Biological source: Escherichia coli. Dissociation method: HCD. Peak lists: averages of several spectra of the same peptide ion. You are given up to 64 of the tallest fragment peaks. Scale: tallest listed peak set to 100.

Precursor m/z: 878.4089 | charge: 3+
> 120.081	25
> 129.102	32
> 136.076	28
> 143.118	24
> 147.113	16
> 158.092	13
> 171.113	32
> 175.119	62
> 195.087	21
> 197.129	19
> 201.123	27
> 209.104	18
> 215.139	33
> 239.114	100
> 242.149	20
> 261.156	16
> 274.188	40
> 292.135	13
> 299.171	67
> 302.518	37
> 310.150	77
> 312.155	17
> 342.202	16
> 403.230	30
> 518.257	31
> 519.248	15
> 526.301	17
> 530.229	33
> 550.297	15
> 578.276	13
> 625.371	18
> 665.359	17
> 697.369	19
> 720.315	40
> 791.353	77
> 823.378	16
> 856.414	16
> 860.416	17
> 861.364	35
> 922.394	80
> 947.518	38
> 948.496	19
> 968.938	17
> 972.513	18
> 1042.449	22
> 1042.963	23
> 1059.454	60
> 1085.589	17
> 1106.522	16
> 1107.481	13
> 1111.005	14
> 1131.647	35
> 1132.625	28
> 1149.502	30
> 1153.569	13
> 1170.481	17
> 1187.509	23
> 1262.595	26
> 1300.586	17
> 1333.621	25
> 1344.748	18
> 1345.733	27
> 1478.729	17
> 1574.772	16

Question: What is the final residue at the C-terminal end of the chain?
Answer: Arginine, written R.

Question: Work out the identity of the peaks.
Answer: immonium F = 120.081 | immonium Y = 136.076 | y1-NH3 = 158.092 | y1 = 175.119 | a2 = 201.123 | int. AH = 209.104 | int. LQ = 242.149 | b3 = 342.202 | y3 = 403.230 | y4 = 518.257 | y9++ = 530.229 | b5 = 550.297 | b6 = 697.369 | y6 = 720.315 | y7 = 791.353 | b14++ = 856.414 | y8 = 922.394 | y16++ = 968.938 | y9 = 1059.454 | b19-NH3++ = 1107.481 | y18++ = 1111.005 | b9 = 1149.502 | y10-NH3 = 1170.481 | y10 = 1187.509 | b10 = 1262.595 | y11 = 1300.586 | b11 = 1333.621 | b13 = 1574.772

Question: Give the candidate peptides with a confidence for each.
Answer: VEIAHFYC(cam)ELALQHMASDDLDR
Confidence: 99%

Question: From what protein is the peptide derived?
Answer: Lipopolysaccharide assembly protein B (lapB, P0AB58), residues 177 to 198.

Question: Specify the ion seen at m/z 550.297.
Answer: The peak at m/z 550.297 is b5: the first 5 residues (VEIAH), charge 1+.